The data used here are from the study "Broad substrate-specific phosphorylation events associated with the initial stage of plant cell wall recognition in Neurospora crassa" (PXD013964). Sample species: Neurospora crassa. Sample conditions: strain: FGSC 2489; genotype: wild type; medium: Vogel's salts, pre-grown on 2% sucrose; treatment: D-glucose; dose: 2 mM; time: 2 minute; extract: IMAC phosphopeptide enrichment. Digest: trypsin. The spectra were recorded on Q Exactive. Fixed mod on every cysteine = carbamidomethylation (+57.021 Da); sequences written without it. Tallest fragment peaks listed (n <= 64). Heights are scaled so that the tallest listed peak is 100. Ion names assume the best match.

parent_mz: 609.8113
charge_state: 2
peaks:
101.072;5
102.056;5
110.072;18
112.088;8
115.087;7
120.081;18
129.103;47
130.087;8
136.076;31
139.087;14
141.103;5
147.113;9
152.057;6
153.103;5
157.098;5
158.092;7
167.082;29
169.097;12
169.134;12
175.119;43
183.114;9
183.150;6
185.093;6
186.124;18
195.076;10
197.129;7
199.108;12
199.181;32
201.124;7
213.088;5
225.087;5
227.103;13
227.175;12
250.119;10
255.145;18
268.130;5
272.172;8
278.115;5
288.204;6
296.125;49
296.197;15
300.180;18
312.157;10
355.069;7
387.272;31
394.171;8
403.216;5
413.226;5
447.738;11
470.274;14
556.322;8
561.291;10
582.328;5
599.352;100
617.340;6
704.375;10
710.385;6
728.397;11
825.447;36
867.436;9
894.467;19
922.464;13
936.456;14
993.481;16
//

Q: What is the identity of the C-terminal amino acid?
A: Arginine, symbol R.

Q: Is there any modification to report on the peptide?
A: Yes, the peptide carries phosphorylation on S3.

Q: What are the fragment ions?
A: 175.12 y1 +R; 288.20 y2 +I; 387.27 y3 +V; 599.35 y5 +PD; 300.18 y5++; 728.40 y6 +E; 825.45 y7 +P; 413.23 y7++; 227.18 b2 +LL; 394.17 b3 +S(+79.97); 158.09 y1-NH3; 582.33 y5-NH3; 710.39 y6-H2O; 894.47 y8-H3PO4; 447.74 y8-H3PO4++; 296.20 b3-H3PO4; 199.18 a2; 312.16 internal-PDV; 102.06 immonium E; 112.09 immonium R-NH3

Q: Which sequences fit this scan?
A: LLS(+79.97)PEPDVIR, very strong, 99%

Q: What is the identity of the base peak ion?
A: m/z 599.352 is assigned as y5, that is, the last 5 residues (PDVIR), charge 1+.

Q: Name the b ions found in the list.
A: b2 and b3.

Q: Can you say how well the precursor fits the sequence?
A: +1.9 ppm, based on a calculated m/z of 609.8101.

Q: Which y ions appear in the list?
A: y1, y2, y3, y5, y6 and y7.